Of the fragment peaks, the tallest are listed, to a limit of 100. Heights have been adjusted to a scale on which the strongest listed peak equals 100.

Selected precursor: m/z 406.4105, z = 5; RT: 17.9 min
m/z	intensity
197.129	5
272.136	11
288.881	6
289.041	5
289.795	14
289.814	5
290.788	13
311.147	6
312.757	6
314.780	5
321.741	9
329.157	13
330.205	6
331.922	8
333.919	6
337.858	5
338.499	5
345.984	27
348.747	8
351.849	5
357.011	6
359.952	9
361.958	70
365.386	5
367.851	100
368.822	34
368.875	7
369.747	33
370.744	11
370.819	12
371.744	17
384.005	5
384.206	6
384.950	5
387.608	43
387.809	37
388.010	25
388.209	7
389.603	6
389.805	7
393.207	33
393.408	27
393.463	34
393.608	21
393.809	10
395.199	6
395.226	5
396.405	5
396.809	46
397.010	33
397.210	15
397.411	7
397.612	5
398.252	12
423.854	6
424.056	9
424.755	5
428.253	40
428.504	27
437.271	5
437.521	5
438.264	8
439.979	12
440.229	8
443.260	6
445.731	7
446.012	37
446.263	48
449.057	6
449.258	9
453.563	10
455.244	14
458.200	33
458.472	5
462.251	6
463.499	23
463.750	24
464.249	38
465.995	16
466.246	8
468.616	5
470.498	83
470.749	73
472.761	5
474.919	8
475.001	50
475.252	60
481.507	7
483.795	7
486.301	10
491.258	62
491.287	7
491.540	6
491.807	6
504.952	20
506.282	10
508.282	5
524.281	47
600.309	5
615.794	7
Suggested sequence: RDGEVIKESKQEHKDVM - 90%
PTMs: none; Theoretical neutral mass: 2027.0106 Da; Precursor mass error: +2.7 ppm; Explained intensity: 19%; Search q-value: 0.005; Species: Homo sapiens
Explained peaks:
b2	272.136
b3-H2O	311.147
b3	329.157
y9^3	367.851
y11^3	453.563
b8-H2O^2	455.244
b4	458.200
b8^2	464.249
y12^3	491.258
y13^3	524.281
y10^2	615.794

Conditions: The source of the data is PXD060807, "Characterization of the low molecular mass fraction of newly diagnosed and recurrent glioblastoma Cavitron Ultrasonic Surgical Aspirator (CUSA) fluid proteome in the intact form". The sample comes from Homo sapiens. Sample conditions: material: CUSA fluid from 5-ALA negative periphery; clinical group: newly diagnosed glioblastoma; extract: <10 kDa filtrate, intact peptides (FASP); pooling: pooled across patients. The peptides went into the measurement without being digested by a protease. MS instrument: LTQ Orbitrap Elite.